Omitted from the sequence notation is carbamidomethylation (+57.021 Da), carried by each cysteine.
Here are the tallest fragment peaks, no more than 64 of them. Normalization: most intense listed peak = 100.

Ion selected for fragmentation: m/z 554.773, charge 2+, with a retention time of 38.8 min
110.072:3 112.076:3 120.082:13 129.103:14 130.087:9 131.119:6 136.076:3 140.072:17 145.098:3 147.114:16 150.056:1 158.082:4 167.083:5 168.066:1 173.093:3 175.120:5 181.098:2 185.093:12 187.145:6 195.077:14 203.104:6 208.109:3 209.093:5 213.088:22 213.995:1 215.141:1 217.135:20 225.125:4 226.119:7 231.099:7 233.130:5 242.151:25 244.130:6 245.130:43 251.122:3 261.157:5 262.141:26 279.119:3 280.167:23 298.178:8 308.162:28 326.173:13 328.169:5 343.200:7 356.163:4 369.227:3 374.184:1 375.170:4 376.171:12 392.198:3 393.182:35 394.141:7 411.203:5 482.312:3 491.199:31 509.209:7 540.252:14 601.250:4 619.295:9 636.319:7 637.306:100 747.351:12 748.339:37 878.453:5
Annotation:
ion	m/z
y1	147.11
y2	262.14
y3	393.18
y4	540.25
y5	637.31
y7	878.45
b2	231.10
y1-H2O	129.10
y1-NH3	130.09
y2-H2O	244.13
y3-H2O	375.17
y6-NH3	748.34
b2-H2O	213.09
b3-H2O	326.17
a2	203.10
TI-CO internal	187.15
TI internal	215.14
PF-CO internal	217.14
QP internal	226.12
IQ internal	242.15
PF internal	245.13
FM-CO internal	251.12
FM internal	279.12
TIQ internal	343.20
PFM internal	376.17
PFMN(deam) internal	491.20
F immonium	120.08
Proposed peptide: ETIQPFMN(deam)K, 99%
Monoisotopic mass: 1107.5270 Da
Backbone bonds with an ion: 6 of 8
Protein: Ectonucleoside triphosphate diphosphohydrolase 4 (ENTPD4, Q9Y227)
Protein positions: 397-405
Species: Homo sapiens
Measured neutral mass: 1107.531 Da
Stretches of unproven order: E1-T2, I3-Q4

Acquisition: organism=Homo sapiens. Cleavage enzyme: trypsin. Fragmentation was carried out by HCD.